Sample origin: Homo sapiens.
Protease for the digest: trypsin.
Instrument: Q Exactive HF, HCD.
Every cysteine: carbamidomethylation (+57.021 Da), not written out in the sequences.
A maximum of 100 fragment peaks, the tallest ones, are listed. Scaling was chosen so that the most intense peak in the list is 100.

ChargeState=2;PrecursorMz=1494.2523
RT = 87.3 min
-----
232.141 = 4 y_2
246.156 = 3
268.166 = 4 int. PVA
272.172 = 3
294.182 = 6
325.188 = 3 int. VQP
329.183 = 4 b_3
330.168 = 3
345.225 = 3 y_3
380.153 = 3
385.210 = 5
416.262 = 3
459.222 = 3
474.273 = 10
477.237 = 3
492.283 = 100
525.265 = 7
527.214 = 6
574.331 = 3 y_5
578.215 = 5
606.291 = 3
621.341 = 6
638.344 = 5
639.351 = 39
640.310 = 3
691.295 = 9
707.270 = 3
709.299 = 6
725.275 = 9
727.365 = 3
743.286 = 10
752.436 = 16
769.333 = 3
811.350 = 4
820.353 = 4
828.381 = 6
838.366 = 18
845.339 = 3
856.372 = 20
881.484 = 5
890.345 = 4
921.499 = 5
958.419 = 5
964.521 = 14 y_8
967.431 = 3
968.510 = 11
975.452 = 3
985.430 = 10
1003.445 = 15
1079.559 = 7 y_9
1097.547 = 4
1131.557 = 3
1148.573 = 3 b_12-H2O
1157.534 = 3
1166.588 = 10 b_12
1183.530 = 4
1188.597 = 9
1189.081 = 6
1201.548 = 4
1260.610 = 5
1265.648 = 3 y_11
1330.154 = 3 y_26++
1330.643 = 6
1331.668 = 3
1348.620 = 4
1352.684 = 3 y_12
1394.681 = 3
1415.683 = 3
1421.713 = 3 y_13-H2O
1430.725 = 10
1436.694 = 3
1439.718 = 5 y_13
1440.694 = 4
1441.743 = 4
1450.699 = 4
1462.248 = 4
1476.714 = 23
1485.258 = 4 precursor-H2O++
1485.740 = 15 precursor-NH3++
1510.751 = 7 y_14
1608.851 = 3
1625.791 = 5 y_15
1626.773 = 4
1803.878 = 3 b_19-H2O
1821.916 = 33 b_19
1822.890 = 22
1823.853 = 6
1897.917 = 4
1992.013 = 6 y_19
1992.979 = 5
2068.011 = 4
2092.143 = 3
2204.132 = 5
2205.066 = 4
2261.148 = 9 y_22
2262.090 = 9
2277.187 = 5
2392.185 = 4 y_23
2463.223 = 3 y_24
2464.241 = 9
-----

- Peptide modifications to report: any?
  Yes, it has deamidation on N21.

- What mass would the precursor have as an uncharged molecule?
  Result 2986.490 Da; calc: (m/z − 1.00728) × 2.

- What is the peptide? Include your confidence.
  TVQPVAMGPDGLPVDASSVSN[+0.9840]NYIQTLGR
Confidence in the match: 98%